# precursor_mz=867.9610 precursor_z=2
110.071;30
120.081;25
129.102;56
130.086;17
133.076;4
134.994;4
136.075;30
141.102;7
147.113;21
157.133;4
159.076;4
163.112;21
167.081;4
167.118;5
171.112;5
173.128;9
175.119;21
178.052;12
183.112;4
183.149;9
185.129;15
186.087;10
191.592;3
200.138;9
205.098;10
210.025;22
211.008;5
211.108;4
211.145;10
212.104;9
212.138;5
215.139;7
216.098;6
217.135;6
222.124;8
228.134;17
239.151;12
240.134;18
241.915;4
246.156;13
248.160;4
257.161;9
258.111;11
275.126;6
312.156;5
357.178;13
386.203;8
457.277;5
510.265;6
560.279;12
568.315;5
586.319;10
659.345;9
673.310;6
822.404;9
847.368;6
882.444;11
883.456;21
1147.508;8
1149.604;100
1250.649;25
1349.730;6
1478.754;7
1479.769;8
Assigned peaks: y1+ +R = 175.119 | y7+ = 882.444 | y10+ +PGI = 1149.604 | y11+ +T = 1250.649 | y12+ +V = 1349.730 | y13+ +E = 1478.754 | b2+ +KQ = 257.161 | b3+ +E = 386.203 | b5+ +VT = 586.319 | b2-H2O+ = 239.151 | b2-NH3+ = 240.134 | b5-H2O+ = 568.315 | internal-GIG = 228.134 | internal-QEV = 357.178 | F immonium = 120.081 | y13+ isotope = 1479.769
Call: KQEVTPGIGQFEVFR, 90%
Formula: C79H123N21O23; Theoretical neutral mass: 1733.9101 Da; Precursor mass error: -1.5 ppm; Intensity explained: 37%; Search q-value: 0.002; Residues the ladder does not order: K1-Q2, P6-I8, G9-F14

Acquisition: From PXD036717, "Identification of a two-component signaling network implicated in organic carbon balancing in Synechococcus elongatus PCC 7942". The biological source of the sample is Synechococcus elongatus PCC 7942 = FACHB-805. The sample: strain: PCC 7942; material: cells; genotype: sucrose export strain (CscB-SPS); extract: streptavidin-enriched biotinylated proteins; comparison: RpaA-APEX2 bait versus parent strain without fusion. Proteins were proteolysed with trypsin. Recorded on Q Exactive. Processing: isotope clusters collapsed and converted to charge 1; other peaks left as measured.